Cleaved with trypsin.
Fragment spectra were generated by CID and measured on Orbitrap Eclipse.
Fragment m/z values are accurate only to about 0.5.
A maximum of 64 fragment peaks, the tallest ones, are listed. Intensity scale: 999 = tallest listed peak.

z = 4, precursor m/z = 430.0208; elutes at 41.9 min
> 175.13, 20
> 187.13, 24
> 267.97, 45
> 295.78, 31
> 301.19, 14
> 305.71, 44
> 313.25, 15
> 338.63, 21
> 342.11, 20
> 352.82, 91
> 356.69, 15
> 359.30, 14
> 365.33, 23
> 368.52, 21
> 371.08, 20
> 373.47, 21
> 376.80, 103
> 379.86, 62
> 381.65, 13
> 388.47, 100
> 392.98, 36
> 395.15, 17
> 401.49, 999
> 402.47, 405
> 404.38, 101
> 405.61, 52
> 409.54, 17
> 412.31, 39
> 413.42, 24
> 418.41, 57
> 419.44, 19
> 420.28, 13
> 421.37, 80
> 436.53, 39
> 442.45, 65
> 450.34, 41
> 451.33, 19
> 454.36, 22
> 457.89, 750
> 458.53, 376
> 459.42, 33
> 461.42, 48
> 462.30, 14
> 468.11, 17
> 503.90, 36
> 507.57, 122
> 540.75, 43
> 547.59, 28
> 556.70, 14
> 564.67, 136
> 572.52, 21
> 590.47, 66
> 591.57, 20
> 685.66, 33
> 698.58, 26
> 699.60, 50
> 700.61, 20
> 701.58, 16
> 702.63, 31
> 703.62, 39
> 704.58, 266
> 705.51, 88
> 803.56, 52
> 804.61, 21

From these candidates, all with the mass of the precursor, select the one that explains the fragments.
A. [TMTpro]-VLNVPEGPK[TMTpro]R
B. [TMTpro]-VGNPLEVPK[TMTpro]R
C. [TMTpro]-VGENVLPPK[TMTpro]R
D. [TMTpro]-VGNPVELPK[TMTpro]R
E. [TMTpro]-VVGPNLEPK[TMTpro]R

Selected: C, [TMTpro]-VGENVLPPK[TMTpro]R. Compare the matched b and y ions: 5 for A, 9 for B, 16 for C, 8 for D and 5 for E.

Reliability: almost certain
Labelled peaks:
y3^2 or b4^2 352.82
y7^3 376.80
y4^2 401.49
b1 404.38
y5^2 457.89
b2 461.42
b2 iso1 462.30
y6^2 or b7^2 507.57
y7^2 564.67
y3 704.58
y3 iso1 705.51
b5 803.56
b5 iso1 804.61